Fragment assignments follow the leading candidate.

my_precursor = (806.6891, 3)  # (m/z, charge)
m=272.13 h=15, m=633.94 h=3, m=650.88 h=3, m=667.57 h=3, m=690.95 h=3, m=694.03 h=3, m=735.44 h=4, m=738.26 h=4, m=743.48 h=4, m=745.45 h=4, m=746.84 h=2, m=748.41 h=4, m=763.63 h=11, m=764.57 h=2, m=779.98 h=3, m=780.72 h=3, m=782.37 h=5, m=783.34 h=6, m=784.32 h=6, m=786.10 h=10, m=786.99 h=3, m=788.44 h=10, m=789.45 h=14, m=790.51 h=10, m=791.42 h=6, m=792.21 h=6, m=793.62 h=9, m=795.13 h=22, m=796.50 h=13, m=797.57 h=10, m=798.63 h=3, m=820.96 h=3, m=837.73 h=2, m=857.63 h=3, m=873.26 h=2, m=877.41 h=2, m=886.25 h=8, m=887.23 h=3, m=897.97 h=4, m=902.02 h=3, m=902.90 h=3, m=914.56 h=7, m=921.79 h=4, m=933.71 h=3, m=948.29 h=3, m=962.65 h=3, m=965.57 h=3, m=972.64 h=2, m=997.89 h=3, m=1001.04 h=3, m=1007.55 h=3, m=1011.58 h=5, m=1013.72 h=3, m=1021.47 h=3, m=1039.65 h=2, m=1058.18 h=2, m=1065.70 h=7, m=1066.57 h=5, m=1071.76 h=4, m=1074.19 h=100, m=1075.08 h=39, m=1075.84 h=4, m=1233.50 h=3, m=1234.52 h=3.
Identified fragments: 272.13: y2, 745.45: y7-H2O, 763.63: y7 or b13++, 914.56: b8, 1011.58: b9, 1021.47: y9, 1074.19: b19++
Leading candidate: KAKEQEAEPEEQEEDSSSDPR
Posterior probability: 90%
Chemical formula: C96H152N28O45
Precursor error: -0.5 ppm
Bond coverage: 4 of 20
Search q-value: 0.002
Species: Homo sapiens
Neutral mass: 2417.045 Da

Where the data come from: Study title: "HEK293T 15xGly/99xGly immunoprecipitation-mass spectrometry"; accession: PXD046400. The sample was prepared from Homo sapiens. Sample conditions: strain: HEK293T; material: cells; extract: anti-HA immunoprecipitate. Digestion enzyme: trypsin. Run on LTQ Orbitrap Elite, fragmented with CID. Low-resolution MS/MS; allow 0.5 m/z on fragment masses.